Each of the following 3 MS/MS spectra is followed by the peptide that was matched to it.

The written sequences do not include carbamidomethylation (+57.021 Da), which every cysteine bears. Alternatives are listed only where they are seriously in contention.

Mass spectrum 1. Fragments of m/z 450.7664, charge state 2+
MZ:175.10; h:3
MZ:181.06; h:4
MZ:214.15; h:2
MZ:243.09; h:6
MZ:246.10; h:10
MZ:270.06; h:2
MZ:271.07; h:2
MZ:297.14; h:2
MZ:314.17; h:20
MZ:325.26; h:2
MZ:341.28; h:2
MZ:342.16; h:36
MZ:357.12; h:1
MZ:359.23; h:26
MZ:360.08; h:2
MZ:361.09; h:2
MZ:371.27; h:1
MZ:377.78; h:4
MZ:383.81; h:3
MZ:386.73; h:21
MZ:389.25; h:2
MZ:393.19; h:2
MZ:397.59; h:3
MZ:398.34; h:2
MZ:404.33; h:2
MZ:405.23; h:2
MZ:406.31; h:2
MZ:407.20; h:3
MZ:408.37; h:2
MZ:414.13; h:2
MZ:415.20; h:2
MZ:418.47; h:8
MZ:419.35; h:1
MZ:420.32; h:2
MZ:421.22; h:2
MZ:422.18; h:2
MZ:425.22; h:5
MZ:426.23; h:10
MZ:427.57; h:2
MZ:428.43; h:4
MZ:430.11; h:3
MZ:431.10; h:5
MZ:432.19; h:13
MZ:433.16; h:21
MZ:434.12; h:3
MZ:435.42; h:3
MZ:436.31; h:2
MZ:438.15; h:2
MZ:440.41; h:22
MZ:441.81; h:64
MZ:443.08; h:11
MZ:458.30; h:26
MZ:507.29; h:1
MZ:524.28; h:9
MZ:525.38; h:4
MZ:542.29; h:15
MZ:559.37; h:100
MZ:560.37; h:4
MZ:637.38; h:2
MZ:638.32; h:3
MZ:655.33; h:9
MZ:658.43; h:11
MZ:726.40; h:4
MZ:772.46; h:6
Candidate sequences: {"GANVTVIAR": "99%"}
Mods: none | Mass error: -0.7 ppm | Precursor neutral mass: 899.518 Da | Order not shown by the fragments: G1-A2
Identified fragments:
MZ:175.10; h:3; ann:y1
MZ:181.06; h:4; ann:?
MZ:214.15; h:2; ann:?
MZ:243.09; h:6; ann:b3
MZ:246.10; h:10; ann:y2
MZ:270.06; h:2; ann:?
MZ:271.07; h:2; ann:?
MZ:297.14; h:2; ann:?
MZ:314.17; h:20; ann:a4
MZ:325.26; h:2; ann:?
MZ:341.28; h:2; ann:?
MZ:342.16; h:36; ann:b4
MZ:357.12; h:1; ann:?
MZ:359.23; h:26; ann:y3
MZ:360.08; h:2; ann:y3 isotope
MZ:361.09; h:2; ann:?
MZ:371.27; h:1; ann:?
MZ:377.78; h:4; ann:?
MZ:383.81; h:3; ann:?
MZ:386.73; h:21; ann:y7^2
MZ:389.25; h:2; ann:?
MZ:393.19; h:2; ann:?
MZ:397.59; h:3; ann:?
MZ:398.34; h:2; ann:?
MZ:404.33; h:2; ann:?
MZ:405.23; h:2; ann:?
MZ:406.31; h:2; ann:?
MZ:407.20; h:3; ann:?
MZ:408.37; h:2; ann:?
MZ:414.13; h:2; ann:?
MZ:415.20; h:2; ann:a5
MZ:418.47; h:8; ann:?
MZ:419.35; h:1; ann:?
MZ:420.32; h:2; ann:?
MZ:421.22; h:2; ann:?
MZ:422.18; h:2; ann:?
MZ:425.22; h:5; ann:b5-H2O
MZ:426.23; h:10; ann:b5-NH3
MZ:427.57; h:2; ann:?
MZ:428.43; h:4; ann:?
MZ:430.11; h:3; ann:?
MZ:431.10; h:5; ann:?
MZ:432.19; h:13; ann:?
MZ:433.16; h:21; ann:?
MZ:434.12; h:3; ann:?
MZ:435.42; h:3; ann:?
MZ:436.31; h:2; ann:?
MZ:438.15; h:2; ann:?
MZ:440.41; h:22; ann:?
MZ:441.81; h:64; ann:prec-H2O^2
MZ:443.08; h:11; ann:b5
MZ:458.30; h:26; ann:y4
MZ:507.29; h:1; ann:?
MZ:524.28; h:9; ann:b6-H2O
MZ:525.38; h:4; ann:?
MZ:542.29; h:15; ann:b6
MZ:559.37; h:100; ann:y5
MZ:560.37; h:4; ann:y5 isotope
MZ:637.38; h:2; ann:?
MZ:638.32; h:3; ann:b7-NH3
MZ:655.33; h:9; ann:b7
MZ:658.43; h:11; ann:y6
MZ:726.40; h:4; ann:b8
MZ:772.46; h:6; ann:y7

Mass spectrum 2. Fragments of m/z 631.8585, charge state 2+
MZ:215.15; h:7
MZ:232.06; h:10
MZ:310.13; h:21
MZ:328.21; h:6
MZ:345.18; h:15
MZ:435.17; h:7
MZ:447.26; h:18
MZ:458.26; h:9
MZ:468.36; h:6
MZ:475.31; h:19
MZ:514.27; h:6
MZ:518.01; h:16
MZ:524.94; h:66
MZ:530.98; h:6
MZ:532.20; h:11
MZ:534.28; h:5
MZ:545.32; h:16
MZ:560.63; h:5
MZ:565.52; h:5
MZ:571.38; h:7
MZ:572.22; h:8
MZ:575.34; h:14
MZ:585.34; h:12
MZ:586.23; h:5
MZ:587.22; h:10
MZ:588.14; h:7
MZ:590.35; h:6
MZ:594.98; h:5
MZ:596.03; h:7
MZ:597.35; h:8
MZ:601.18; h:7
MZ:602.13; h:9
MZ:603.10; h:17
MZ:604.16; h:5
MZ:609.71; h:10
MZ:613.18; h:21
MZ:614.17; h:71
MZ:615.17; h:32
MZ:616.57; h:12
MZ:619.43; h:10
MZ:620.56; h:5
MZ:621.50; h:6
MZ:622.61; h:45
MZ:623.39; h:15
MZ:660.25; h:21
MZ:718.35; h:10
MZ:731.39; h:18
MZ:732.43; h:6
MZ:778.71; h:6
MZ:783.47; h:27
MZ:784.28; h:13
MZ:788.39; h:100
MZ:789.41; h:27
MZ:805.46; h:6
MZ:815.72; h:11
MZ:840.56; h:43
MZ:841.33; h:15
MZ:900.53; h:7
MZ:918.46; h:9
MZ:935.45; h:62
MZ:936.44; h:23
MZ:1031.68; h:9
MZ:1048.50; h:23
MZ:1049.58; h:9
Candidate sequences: {"ITLFGADSIIGR": "99%"}
Mods: none | Mass error: -0.5 ppm | Precursor neutral mass: 1261.702 Da | Order not shown by the fragments: I1-T2, G11-R12
Identified fragments:
MZ:215.15; h:7; ann:b2
MZ:232.06; h:10; ann:y2
MZ:310.13; h:21; ann:b3-H2O
MZ:328.21; h:6; ann:?
MZ:345.18; h:15; ann:y3
MZ:435.17; h:7; ann:?
MZ:447.26; h:18; ann:a4
MZ:458.26; h:9; ann:y4
MZ:468.36; h:6; ann:y9^2
MZ:475.31; h:19; ann:b4
MZ:514.27; h:6; ann:b5-H2O
MZ:518.01; h:16; ann:?
MZ:524.94; h:66; ann:y10^2
MZ:530.98; h:6; ann:?
MZ:532.20; h:11; ann:b5
MZ:534.28; h:5; ann:?
MZ:545.32; h:16; ann:y5
MZ:560.63; h:5; ann:?
MZ:565.52; h:5; ann:?
MZ:571.38; h:7; ann:?
MZ:572.22; h:8; ann:?
MZ:575.34; h:14; ann:y11^2 or a6
MZ:585.34; h:12; ann:b6-H2O
MZ:586.23; h:5; ann:b6-H2O isotope
MZ:587.22; h:10; ann:?
MZ:588.14; h:7; ann:?
MZ:590.35; h:6; ann:?
MZ:594.98; h:5; ann:?
MZ:596.03; h:7; ann:?
MZ:597.35; h:8; ann:?
MZ:601.18; h:7; ann:?
MZ:602.13; h:9; ann:?
MZ:603.10; h:17; ann:?
MZ:604.16; h:5; ann:?
MZ:609.71; h:10; ann:?
MZ:613.18; h:21; ann:?
MZ:614.17; h:71; ann:?
MZ:615.17; h:32; ann:?
MZ:616.57; h:12; ann:?
MZ:619.43; h:10; ann:?
MZ:620.56; h:5; ann:?
MZ:621.50; h:6; ann:?
MZ:622.61; h:45; ann:prec-H2O^2
MZ:623.39; h:15; ann:?
MZ:660.25; h:21; ann:y6
MZ:718.35; h:10; ann:b7
MZ:731.39; h:18; ann:y7
MZ:732.43; h:6; ann:y7 isotope
MZ:778.71; h:6; ann:?
MZ:783.47; h:27; ann:?
MZ:784.28; h:13; ann:?
MZ:788.39; h:100; ann:y8
MZ:789.41; h:27; ann:y8 isotope
MZ:805.46; h:6; ann:b8
MZ:815.72; h:11; ann:?
MZ:840.56; h:43; ann:?
MZ:841.33; h:15; ann:?
MZ:900.53; h:7; ann:b9-H2O
MZ:918.46; h:9; ann:b9
MZ:935.45; h:62; ann:y9
MZ:936.44; h:23; ann:y9 isotope
MZ:1031.68; h:9; ann:b10
MZ:1048.50; h:23; ann:y10
MZ:1049.58; h:9; ann:y10 isotope

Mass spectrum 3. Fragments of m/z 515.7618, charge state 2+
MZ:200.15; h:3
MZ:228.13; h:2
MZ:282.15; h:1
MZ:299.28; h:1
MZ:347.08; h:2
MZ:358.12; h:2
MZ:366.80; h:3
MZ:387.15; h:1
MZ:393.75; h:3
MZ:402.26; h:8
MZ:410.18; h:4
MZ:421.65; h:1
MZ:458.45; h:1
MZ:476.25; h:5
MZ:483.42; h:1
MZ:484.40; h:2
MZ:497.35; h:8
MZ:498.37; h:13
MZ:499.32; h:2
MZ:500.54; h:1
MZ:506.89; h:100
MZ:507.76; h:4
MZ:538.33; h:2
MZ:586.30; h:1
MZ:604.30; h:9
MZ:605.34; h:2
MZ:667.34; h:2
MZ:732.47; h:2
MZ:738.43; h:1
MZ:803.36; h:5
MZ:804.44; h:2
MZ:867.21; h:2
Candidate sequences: {"QVAQQEAEK": "90%"}
Mods: none | Mass error: -0.0 ppm | Precursor neutral mass: 1029.509 Da | Order not shown by the fragments: Q1-V2, A7-K9
Identified fragments:
MZ:200.15; h:3; ann:a2
MZ:228.13; h:2; ann:?
MZ:282.15; h:1; ann:b3-NH3
MZ:299.28; h:1; ann:?
MZ:347.08; h:2; ann:y3
MZ:358.12; h:2; ann:?
MZ:366.80; h:3; ann:y6^2
MZ:387.15; h:1; ann:?
MZ:393.75; h:3; ann:?
MZ:402.26; h:8; ann:y7^2
MZ:410.18; h:4; ann:b4-NH3
MZ:421.65; h:1; ann:?
MZ:458.45; h:1; ann:?
MZ:476.25; h:5; ann:y4
MZ:483.42; h:1; ann:?
MZ:484.40; h:2; ann:?
MZ:497.35; h:8; ann:?
MZ:498.37; h:13; ann:?
MZ:499.32; h:2; ann:?
MZ:500.54; h:1; ann:?
MZ:506.89; h:100; ann:prec-H2O^2
MZ:507.76; h:4; ann:?
MZ:538.33; h:2; ann:?
MZ:586.30; h:1; ann:?
MZ:604.30; h:9; ann:y5
MZ:605.34; h:2; ann:y5 isotope
MZ:667.34; h:2; ann:?
MZ:732.47; h:2; ann:y6
MZ:738.43; h:1; ann:?
MZ:803.36; h:5; ann:y7
MZ:804.44; h:2; ann:y7 isotope
MZ:867.21; h:2; ann:?

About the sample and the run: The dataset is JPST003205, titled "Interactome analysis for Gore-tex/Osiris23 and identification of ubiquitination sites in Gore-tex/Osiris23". Sample: Drosophila melanogaster. S2 cells transfected with HA- or Flag-tagged Gox; RIPA lysis; immunoprecipitation with antibody magnetic beads; digestion; nanoLC C18 with LTQ-Orbitrap Velos Pro (CID, experiment 1) or Orbitrap Eclipse with Aurora column (HCD, experiments 2-3), data-dependent. Proteins were subjected to digestion with trypsin. Fragments were measured at unit resolution, so match them within 0.5 m/z.